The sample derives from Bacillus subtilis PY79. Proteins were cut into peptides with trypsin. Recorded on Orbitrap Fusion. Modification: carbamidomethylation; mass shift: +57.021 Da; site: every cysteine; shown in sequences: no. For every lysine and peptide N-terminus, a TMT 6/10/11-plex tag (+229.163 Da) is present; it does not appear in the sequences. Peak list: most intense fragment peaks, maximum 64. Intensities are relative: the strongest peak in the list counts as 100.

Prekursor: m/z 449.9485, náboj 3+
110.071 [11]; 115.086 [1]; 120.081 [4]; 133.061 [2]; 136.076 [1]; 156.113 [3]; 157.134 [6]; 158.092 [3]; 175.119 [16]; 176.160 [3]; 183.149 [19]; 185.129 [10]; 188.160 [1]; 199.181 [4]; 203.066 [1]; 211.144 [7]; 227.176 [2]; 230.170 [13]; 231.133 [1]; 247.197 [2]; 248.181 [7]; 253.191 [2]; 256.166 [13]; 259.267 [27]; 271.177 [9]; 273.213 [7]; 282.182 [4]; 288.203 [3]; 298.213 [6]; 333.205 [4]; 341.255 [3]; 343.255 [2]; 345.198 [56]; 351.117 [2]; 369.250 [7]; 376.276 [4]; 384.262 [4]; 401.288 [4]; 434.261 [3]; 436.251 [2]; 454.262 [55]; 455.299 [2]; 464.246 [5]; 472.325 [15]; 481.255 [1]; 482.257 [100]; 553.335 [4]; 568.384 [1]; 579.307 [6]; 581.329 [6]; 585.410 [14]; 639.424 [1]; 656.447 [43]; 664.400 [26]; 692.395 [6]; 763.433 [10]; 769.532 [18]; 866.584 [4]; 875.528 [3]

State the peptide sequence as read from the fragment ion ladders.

The precursor m/z of 449.9485 at charge 3+ translates to a neutral mass of 1346.824 Da.

Start at 19.018 (water plus a proton) and follow the y series from the C-terminus:
y1 175.119: +156.101 = R
y2 288.203: +113.084 = L/I
y3 401.288: +113.085 = L/I
y4 472.325: +71.037 = A
y5 585.410: +113.085 = L/I
y6 656.447: +71.037 = A
y7 769.532: +113.085 = L/I
y8 866.584: +97.052 = P
The last y ion falls 481.25 short of MH+, which corresponds to a gap that may be D + H, after taking off the terminal +229.16 (this step gives no order)

b series, N-terminal residue first, counted from a proton (1.007):
b1 345.198: +344.191 = D with the terminal +229.16
b2 482.257: +137.059 = H
b3 579.307: +97.050 = P
b4 692.395: +113.088 = L/I
b5 763.433: +71.038 = A

This spectrum was matched to DHPLALALIR, which has a computed mass of 1346.824 Da. The mass differences alone cannot distinguish L from I.

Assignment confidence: 99%
Labelled peaks: immonium H (110.071); LA-CO internal (157.134); y_1-NH3 (158.092); y_1 (175.119); PL-CO internal (183.149); LA internal (185.129); LI-CO internal (199.181); PL internal (211.144); LI internal (227.176); cleaved tag (230.170); ALA internal (256.166); y_2-NH3 (271.177); PLA internal (282.182); y_2 (288.203); LAL internal (298.213); b_1 (345.198); LALA internal (369.250); y_3-NH3 (384.262); y_3 (401.288); a_2 (454.262); y_4-NH3 (455.299); b_2-H2O (464.246); y_4 (472.325); b_2 (482.257); y_5-NH3 (568.384); b_3 (579.307); y_5 (585.410); y_6-NH3 (639.424); y_6 (656.447); a_4 (664.400); b_4 (692.395); b_5 (763.433); y_7 (769.532); y_8 (866.584)